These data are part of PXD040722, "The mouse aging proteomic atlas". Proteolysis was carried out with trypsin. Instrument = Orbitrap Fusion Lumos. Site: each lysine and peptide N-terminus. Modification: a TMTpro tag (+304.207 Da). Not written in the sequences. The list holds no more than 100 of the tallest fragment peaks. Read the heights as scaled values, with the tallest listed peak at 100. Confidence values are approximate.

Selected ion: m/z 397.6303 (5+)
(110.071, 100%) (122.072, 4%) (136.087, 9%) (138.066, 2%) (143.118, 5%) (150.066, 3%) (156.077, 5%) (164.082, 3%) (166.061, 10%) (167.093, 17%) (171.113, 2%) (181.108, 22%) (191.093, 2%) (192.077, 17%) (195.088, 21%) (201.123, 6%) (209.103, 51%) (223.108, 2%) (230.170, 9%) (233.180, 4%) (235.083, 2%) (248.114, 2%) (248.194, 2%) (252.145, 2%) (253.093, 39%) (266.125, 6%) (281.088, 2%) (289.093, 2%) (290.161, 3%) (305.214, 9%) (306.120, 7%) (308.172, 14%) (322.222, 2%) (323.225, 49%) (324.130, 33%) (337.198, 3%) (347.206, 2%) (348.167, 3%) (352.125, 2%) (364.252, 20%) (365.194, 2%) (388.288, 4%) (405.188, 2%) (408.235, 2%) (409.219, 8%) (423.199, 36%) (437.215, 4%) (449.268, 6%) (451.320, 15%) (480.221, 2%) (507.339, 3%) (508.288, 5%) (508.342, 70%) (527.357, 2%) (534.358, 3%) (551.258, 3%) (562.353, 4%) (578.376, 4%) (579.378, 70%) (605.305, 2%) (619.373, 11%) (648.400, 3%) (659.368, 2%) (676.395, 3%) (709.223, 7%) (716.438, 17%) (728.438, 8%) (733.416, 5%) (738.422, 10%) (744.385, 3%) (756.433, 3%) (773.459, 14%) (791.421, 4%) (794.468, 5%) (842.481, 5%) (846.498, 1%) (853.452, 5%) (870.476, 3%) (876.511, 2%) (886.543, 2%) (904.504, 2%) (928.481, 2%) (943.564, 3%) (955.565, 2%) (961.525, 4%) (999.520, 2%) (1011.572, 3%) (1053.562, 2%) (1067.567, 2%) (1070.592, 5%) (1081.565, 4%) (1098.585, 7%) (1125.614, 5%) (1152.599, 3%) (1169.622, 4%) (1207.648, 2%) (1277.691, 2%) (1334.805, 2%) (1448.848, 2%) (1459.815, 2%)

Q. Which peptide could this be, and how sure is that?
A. VAHDINSGIGHAGK (99%)

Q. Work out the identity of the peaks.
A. 451.32: y1 | 508.34: y2 | 579.38: y3 | 716.44: y4 | 773.46: y5 | 886.54: y6 | 943.56: y7 | 1098.59: b8 | 562.35: y3-NH3 | 756.43: y5-NH3 | 1081.57: b8-NH3 | 1070.59: a8 | 266.13: internal GHA | 308.17: internal IGH | 324.13: internal AHD | 365.19: internal GIGH | 437.22: internal AHDI | 480.22: internal HDIN | 110.07: imm H | 305.21: intact tag

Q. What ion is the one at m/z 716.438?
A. Identity of m/z 716.438: y4 - the last 4 residues (HAGK), charge 1+.

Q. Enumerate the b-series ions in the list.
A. b8.